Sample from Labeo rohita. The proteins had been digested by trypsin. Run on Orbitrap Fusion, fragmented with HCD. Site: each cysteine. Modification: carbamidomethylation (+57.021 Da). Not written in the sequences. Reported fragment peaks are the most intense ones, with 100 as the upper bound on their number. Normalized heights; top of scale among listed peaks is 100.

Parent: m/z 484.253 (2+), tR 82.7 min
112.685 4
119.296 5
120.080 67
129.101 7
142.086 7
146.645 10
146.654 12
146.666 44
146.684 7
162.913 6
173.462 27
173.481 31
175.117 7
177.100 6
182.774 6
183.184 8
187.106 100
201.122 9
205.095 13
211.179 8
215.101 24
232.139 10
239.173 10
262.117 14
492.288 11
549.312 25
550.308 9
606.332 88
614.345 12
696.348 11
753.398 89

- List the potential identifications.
    DVFGGFLGR [0.99]

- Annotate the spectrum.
  175.117 y1, 232.139 y2, 492.288 y4, 549.312 y5, 606.332 y6, 753.398 y7, 215.101 b2, 187.106 a2, 177.100 internal FG-CO, 205.095 internal FG, 262.117 internal FGG, 120.080 Imm-F

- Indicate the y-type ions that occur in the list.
  y1, y2, y4, y5, y6 and y7.

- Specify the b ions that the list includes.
  b2.